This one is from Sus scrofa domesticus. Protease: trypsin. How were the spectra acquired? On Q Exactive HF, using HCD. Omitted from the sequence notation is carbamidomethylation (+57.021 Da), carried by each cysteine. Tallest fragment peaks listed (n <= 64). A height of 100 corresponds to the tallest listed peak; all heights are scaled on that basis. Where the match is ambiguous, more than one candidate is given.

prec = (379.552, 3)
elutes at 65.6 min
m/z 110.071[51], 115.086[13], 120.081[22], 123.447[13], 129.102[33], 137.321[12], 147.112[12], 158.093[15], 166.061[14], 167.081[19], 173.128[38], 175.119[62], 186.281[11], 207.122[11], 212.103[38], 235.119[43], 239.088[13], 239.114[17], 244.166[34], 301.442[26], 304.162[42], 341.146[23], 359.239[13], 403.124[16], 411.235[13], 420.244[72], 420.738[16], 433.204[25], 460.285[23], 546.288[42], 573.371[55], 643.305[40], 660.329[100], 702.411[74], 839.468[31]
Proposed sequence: LSPHELTALR
Match confidence: very high, 99%
Elemental formula: C50H85N15O15; Calculated mass: 1135.6350 Da; Share of listed intensity explained: 46%; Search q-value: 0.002; Order not shown by the fragments: L1-P3, A8-L9
Annotated peaks: 702.411 is y6, 420.244 is y7^2, 175.119 is y1, 573.371 is y5, 110.071 is Imm-H, 235.119 is internal PH, 173.128 is a2, 839.468 is y7, 460.285 is y4, 158.093 is y1-17, 359.239 is y3, 411.235 is y7-18^2, 207.122 is internal PH-28